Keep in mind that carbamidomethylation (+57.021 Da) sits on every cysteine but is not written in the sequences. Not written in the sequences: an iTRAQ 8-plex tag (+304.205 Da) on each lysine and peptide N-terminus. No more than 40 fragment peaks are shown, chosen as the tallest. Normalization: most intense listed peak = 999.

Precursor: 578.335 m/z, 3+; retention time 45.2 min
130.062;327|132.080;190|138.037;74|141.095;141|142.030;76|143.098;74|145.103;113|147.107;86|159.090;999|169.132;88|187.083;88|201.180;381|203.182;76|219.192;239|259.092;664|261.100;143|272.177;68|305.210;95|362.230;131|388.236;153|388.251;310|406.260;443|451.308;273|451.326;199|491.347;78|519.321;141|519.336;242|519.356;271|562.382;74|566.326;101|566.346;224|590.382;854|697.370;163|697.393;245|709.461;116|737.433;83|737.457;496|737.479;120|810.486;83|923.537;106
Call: TIAFWLMDK 99%
Monoisotopic mass: 1731.9843 Da | Intensity explained: 47% | Bonds covered: 8 of 8 | Measured neutral mass: 1731.983 Da | Order not shown by the fragments: none
Matched peaks: imm. W at 159.090 | b1+ at 406.260 | y1+ at 451.326 | a2+ at 491.347 | b2+ at 519.336 | a3+ at 562.382 | y2+ at 566.346 | b3+ at 590.382 | y3+ at 697.393 | a4+ at 709.461 | b4+ at 737.457 | y4+ at 810.486 | b5+ at 923.537

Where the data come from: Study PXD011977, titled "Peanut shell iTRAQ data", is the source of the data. Sampled organism(s): Arachis hypogaea. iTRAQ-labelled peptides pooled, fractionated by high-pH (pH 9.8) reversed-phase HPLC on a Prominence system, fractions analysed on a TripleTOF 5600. Experimental condition: run type: fraction series; material: shell; extract: high-pH reversed-phase peptide fraction; itraq channels: mixed treatment conditions. Peptides were produced with trypsin as the protease. Data acquired on TripleTOF 5600.